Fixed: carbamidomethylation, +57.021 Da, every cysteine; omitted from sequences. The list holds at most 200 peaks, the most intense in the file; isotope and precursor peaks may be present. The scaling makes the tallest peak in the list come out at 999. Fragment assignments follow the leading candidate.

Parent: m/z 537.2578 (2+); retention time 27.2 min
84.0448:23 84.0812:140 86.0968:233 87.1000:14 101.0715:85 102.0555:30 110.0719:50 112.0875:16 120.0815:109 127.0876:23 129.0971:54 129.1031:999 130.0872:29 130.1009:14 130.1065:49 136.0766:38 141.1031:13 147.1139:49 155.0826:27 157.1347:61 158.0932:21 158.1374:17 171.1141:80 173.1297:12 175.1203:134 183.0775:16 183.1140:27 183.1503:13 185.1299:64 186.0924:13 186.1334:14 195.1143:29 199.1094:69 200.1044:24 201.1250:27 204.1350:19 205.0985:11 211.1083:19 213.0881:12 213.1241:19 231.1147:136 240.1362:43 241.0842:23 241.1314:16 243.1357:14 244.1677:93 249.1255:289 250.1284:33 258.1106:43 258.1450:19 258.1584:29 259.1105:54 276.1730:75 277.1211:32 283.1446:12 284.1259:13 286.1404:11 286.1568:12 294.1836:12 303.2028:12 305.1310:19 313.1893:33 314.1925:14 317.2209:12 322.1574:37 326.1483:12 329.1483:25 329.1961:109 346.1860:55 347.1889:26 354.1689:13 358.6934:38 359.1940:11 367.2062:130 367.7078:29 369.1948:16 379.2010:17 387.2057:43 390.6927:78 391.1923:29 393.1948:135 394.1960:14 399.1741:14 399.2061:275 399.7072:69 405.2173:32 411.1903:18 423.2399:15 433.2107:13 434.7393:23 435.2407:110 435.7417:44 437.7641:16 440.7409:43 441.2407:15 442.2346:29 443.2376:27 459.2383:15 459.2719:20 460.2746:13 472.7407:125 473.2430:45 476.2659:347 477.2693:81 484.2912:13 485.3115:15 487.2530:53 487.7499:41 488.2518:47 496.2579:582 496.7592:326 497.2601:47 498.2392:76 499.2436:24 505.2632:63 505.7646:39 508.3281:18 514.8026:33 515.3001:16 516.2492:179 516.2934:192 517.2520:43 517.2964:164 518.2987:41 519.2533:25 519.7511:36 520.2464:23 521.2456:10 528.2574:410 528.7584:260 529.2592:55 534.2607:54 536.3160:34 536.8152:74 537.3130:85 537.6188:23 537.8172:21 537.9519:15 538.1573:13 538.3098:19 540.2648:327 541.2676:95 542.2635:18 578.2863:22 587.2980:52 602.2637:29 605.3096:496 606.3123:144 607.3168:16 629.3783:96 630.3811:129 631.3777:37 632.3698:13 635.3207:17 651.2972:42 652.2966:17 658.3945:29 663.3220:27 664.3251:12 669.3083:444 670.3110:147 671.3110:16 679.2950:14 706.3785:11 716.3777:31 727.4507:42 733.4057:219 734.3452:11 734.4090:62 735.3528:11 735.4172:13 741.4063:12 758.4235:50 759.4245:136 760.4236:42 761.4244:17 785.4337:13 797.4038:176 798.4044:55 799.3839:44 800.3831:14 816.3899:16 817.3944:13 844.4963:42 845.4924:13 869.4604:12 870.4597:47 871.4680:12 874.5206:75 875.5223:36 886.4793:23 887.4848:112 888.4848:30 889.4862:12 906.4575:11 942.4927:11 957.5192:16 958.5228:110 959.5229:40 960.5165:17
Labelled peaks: y5-CH4SO at 605.3096, y5 at 669.3083, p-H2O++ at 528.2574, y4-CH4SO at 476.2659, y4 at 540.2648, a2 at 249.1255, y6++ at 399.2061, p-H2O++ 13C at 528.7584, y6-CH4SO at 733.4057, b4-H2O at 516.2492, y6 at 797.4038, y5 13C at 670.3110, y5-CH4SO 13C at 606.3123, K-NH3 immonium at 84.0812, y3 at 393.1948, y1 at 175.1203, y6-CH4SO++ at 367.2062, y7++ at 472.7407, y3-CH4SO at 329.1961, F immonium at 120.0815, y4 13C at 541.2676, y4-CH4SO 13C at 477.2693, y6-NH3++ at 390.6927, y6++ 13C at 399.7072, p-CH4SO++ at 505.2632, y6-CH4SO 13C at 734.4090, y6 13C at 798.4044, p-H2O++ 13C2 at 529.2592, b2-H2O at 259.1105, b4 at 534.2607, y7++ 13C at 473.2430, b3-H2O at 387.2057, y7-CH4SO++ at 440.7409, b4-H2O 13C at 517.2520, y5-H2O at 651.2972, p-CH4SO++ 13C at 505.7646, y2 at 322.1574, a2 13C at 250.1284, b2 at 277.1211, b3 at 405.2173, a1 at 102.0555, y2-CH4SO at 258.1584, y6-CH4SO++ 13C at 367.7078, y6-NH3++ 13C at 391.1923, b5-H2O at 663.3220, E-H2O immonium at 84.0448, y1-NH3 at 158.0932, y2-NH3 at 305.1310, y5-H2O 13C at 652.2966, y5-CH4SO 13C2 at 607.3168, y5 13C2 at 671.3110, R-NH3 immonium at 112.0875, y7-CH4SO++ 13C at 441.2407, y3 13C at 394.1960, y6-CH4SO 13C2 at 735.4172, b5-H2O 13C at 664.3251
Candidate sequences:
1. EFKEFAM[Oxidation]R (0.99)
Formula: C48H72N12O14S; Theoretical neutral mass: 1072.5012 Da; Error: -0.1 ppm; Intensity explained: 46%; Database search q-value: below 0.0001; From protein: Large-conductance mechanosensitive channel (mscL, A0A246ESZ0); Residues: 6-13; Taxon: Prevotella intermedia
Probable co-eluting peptide: IAQEIGLGNR/2 at m/z 535.80, with b2 at 185.1299, b3 at 313.1893, y3 at 346.1860, b4 at 442.2346, y4 at 459.2719, y5 at 516.2934, y6 at 629.3783, y7 at 758.4235, y8 at 886.4793, y9 at 957.5192

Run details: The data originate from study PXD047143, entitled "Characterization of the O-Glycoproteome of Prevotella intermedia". The sample was prepared from Prevotella intermedia ATCC 25611 = DSM 20706. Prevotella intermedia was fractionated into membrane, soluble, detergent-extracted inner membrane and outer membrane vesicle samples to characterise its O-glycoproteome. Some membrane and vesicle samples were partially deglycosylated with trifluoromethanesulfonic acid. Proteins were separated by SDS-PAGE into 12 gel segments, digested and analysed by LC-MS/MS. Conditions of this sample: strain: ATCC 25611. Digestion: trypsin. The mass spectrometer was Orbitrap Fusion Lumos.